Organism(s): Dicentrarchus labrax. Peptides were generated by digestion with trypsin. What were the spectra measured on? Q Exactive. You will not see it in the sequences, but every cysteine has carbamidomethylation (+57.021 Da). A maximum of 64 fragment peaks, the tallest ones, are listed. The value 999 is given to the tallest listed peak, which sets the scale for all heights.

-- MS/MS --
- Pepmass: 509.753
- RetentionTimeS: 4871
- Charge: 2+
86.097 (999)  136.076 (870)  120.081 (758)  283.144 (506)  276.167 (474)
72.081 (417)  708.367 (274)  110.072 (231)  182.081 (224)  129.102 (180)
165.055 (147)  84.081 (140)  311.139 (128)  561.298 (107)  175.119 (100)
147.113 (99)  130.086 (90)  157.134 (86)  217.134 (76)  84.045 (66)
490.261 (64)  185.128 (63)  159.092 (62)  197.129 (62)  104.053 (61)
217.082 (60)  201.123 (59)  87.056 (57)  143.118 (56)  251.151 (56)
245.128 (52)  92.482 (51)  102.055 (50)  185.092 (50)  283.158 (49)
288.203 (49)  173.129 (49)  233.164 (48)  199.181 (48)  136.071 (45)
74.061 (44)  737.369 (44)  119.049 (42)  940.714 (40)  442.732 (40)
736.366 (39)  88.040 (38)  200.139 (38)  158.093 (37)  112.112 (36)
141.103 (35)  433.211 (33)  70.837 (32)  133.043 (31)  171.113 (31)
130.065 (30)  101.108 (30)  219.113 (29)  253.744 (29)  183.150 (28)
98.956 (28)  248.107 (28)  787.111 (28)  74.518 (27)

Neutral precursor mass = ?
The neutral mass is 1017.491 Da, from (m/z − 1.00728) × 2.

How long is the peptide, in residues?
Length: 8 residues.

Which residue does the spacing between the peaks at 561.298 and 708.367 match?
The spacing of 147.069 matches phenylalanine (F), whose residue mass is 147.068.

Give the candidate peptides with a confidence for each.
YFFAVDTR
Match probability: 98%
Next best: none

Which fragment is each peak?
175.12: y1, 276.17: y2, 490.26: y4, 561.30: y5, 708.37: y6, 311.14: b2, 158.09: y1-NH3, 283.14: a2, 143.12: internal-AV-CO, 171.11: internal-AV, 217.08: internal-DT, 219.11: internal-FA, 72.08: imm. V, 74.06: imm. T, 88.04: imm. D, 120.08: imm. F, 136.08: imm. Y

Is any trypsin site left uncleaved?
None.